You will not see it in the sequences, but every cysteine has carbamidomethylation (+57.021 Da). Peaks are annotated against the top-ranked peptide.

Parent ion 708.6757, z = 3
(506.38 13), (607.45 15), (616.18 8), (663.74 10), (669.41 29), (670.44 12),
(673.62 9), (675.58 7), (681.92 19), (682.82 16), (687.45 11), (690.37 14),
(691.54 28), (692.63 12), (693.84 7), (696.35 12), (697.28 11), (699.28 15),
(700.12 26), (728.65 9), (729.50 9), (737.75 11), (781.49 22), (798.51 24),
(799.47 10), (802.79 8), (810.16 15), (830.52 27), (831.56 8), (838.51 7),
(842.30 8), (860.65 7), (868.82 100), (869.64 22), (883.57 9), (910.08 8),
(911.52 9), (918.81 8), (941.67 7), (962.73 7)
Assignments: 506.38 y4+, 669.41 y5+, 798.51 y6+, 911.52 y7+, 607.45 b11++, 728.65 b13++, 810.16 b14++, 883.57 b15++, 663.74 y11++ or b12++, 781.49 y6-NH3+ or b7-H2O+
Top candidate: AKPEDEEEIGDLEYFALR [0.99]
Modifications: none
Formula: C94H142N22O34
Calculated mass: 2123.0059 Da
Mass error: -0.3 ppm
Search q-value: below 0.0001
Observed mass: 2123.005 Da
Order not shown by the fragments: A1-D11, A16-R18

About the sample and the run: Species of origin: Magallana gigas. Sample details: material: gill mitochondria; extract: phosphoprotein-enriched mitochondrial proteins. Digestion: trypsin. Fragment tolerance: 0.5 m/z.